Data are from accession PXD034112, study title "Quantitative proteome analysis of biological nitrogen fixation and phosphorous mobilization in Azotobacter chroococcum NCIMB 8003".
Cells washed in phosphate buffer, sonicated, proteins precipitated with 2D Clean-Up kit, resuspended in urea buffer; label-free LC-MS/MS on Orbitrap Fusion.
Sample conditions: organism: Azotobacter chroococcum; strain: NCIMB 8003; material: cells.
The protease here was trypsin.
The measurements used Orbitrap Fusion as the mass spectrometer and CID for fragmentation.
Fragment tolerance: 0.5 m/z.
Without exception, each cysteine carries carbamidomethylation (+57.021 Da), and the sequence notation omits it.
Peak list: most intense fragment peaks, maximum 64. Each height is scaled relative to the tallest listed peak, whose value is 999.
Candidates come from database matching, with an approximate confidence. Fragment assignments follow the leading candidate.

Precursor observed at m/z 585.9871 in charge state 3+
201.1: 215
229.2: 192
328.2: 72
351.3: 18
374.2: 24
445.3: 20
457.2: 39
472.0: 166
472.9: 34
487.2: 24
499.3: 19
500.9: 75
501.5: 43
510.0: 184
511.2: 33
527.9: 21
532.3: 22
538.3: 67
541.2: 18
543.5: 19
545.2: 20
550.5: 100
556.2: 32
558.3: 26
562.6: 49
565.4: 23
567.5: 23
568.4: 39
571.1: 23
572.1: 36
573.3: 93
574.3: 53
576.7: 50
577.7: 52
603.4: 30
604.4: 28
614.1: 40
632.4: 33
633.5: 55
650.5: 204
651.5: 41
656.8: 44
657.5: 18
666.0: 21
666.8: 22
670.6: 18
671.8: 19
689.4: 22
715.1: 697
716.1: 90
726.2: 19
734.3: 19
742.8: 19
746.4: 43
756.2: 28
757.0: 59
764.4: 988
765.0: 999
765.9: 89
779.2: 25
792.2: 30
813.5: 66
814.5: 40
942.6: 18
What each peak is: 374.2 y3 | 445.3 y4 | 573.3 y5 | 500.9 y9 2+ | 550.5 y10 2+ | 650.5 y12 2+ | 715.1 y13 2+ | 764.4 y14 2+ | 510.0 y14 3+ | 328.2 b3 | 457.2 b4 | 813.5 b8 | 942.6 b9 | 472.0 b9 2+ | 201.1 a2
Assignment: DIVEEAVGEIKQAQAR
Match confidence: 99%
Could also be: none
Calculated monoisotopic mass: 1754.9163 Da
Bond coverage: 10 of 15
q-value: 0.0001